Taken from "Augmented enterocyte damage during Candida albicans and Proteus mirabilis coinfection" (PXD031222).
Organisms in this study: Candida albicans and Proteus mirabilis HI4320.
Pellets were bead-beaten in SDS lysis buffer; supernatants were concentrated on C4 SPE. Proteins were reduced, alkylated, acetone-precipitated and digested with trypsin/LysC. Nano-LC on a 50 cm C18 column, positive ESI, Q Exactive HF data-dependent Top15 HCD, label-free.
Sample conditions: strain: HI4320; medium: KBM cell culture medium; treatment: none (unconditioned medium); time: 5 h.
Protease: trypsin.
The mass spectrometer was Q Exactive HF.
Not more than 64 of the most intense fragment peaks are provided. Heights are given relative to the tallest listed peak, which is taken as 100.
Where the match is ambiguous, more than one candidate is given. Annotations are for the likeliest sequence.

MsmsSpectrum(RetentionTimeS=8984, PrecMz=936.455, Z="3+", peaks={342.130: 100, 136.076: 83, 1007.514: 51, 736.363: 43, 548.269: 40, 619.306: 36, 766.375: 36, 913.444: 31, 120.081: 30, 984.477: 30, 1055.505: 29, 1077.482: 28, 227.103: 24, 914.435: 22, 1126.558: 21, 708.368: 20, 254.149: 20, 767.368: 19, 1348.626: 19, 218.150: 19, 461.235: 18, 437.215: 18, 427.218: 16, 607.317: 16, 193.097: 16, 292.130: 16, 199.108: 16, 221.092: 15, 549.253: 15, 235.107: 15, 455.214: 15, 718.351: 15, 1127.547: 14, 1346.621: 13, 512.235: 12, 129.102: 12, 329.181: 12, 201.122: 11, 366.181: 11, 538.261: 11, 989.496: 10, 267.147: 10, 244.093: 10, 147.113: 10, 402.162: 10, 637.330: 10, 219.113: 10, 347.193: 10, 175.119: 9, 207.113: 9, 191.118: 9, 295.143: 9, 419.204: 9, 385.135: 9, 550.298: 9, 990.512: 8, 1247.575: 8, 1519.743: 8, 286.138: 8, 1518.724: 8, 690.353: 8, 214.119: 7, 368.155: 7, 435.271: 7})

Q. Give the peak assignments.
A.
120.081 → imm F
129.102 → y(1)-H2O
136.076 → imm Y
147.113 → y(1)
191.118 → int. AF-CO
193.097 → int. GY-CO
199.108 → int. PT
201.122 → y(2)-NH3
207.113 → int. YA-CO
214.119 → int. AAA
218.150 → y(2)
219.113 → int. AF
221.092 → int. GY
227.103 → int. EP
235.107 → int. YA
244.093 → int. NE
254.149 → b(3)-H2O
267.147 → int. FF-CO
286.138 → int. DIG
292.130 → int. GYA
295.143 → int. FF
329.181 → y(3)-H2O
342.130 → int. PED
347.193 → y(3)
366.181 → int. AFF
402.162 → int. ASNE
437.215 → int. PTHT
455.214 → int. PEDI
461.235 → y(4)
512.235 → int. PEDIG
548.269 → y(5)
550.298 → int. PTHTL
607.317 → b(6)
619.306 → y(6)
690.353 → b(7)-H2O
708.368 → b(7)
766.375 → y(7)
913.444 → y(8)
984.477 → y(9)
989.496 → b(10)-H2O
1007.514 → b(10)
1055.505 → y(10)
1126.558 → y(11)
1348.626 → b(13)

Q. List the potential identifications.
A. ASIPTHTLGEPEDIGYAAAFFASNEAK
Conf.: 0.99
Competing matches: none close

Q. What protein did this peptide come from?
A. Probable short chain dehydrogenase (PMI3202, B4F158, Proteus mirabilis), residues 202 to 228.

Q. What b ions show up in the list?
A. b6, b7, b10 and b13.

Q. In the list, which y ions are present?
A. y1, y2, y3, y4, y5, y6, y7, y8, y9, y10 and y11.

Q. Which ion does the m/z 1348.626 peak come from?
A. You are looking at b(13) at m/z 1348.626, which corresponds to the first 13 residues (ASIPTHTLGEPED), charge 1+.